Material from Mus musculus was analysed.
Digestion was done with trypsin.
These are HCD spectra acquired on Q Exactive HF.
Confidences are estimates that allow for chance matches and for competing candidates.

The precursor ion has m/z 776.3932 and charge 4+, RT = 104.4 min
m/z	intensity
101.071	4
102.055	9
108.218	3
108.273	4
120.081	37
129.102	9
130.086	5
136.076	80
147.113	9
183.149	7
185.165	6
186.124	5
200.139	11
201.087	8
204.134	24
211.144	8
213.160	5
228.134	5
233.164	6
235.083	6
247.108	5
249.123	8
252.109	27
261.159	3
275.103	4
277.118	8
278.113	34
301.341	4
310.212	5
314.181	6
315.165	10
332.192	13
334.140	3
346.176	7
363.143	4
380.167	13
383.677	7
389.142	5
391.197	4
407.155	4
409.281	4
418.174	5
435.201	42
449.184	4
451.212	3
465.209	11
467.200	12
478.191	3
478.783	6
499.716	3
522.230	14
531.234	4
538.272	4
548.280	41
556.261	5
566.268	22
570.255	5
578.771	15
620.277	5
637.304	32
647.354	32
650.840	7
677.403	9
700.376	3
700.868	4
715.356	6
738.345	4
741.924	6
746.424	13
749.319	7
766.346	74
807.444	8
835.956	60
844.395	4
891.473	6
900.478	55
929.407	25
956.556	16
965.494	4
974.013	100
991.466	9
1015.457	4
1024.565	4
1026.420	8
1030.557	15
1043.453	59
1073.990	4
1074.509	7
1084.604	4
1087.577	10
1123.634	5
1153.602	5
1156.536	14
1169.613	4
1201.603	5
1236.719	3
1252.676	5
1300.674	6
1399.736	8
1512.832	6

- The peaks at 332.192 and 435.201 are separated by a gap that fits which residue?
  The spacing of 103.009 matches cysteine (C), whose residue mass is 103.009.

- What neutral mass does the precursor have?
  By the relation M = (m/z − 1.00728) × 4, M is 3101.544 Da.

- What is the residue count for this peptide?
  28 residues.

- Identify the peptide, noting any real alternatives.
  NHQSVAEYNIFEGMELRGAPLVVICQGK
Certainty: high

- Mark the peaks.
    147.113 y1 +K
  204.134 y2 +G
  332.192 y3 +Q
  435.201 y4 +C
  548.280 y5 +I
  647.354 y6 +V
  746.424 y7 +V
  956.556 y9 +PL
  478.783 y9(2+)
  677.403 y13(2+)
  741.924 y14(2+) +E
  807.444 y15(2+) +M
  835.956 y16(2+) +G
  900.478 y17(2+) +E
  974.013 y18(2+) +F
  1030.557 y19(2+) +I
  1087.577 y20(2+) +N
  252.109 b2 +NH
  380.167 b3 +Q
  467.200 b4 +S
  566.268 b5 +V
  637.304 b6 +A
  766.346 b7 +E
  383.677 b7(2+)
  929.407 b8 +Y
  465.209 b8(2+)
  1043.453 b9 +N
  522.230 b9(2+)
  1156.536 b10 +I
  578.771 b10(2+)
  129.102 y1-H2O
  130.086 y1-NH3
  186.124 y2-H2O
  314.181 y3-H2O
  315.165 y3-NH3
  418.174 y4-NH3
  891.473 y17-H2O(2+)
  965.494 y18-NH3(2+)
  235.083 b2-NH3
  363.143 b3-NH3
  449.184 b4-H2O
  620.277 b6-NH3
  749.319 b7-NH3
  1026.420 b9-NH3
  570.255 b10-NH3(2+)
  538.272 a5
  1015.457 a9
  183.149 internal PL-CO
  185.165 internal LV-CO
  200.139 internal NI-CO
  201.087 internal AE
  211.144 internal PL
  213.160 internal LV
  228.134 internal NI
  233.164 internal IF-CO
  249.123 internal FE-CO
  261.159 internal IF
  277.118 internal FE
  278.113 internal YN
  310.212 internal PLV
  334.140 internal FEG
  389.142 internal EYN-H2O
  391.197 internal YNI
  407.155 internal EYN
  409.281 internal PLVV
  478.191 internal AEYN
  101.071 immonium Q
  102.055 immonium E
  120.081 immonium F
  136.076 immonium Y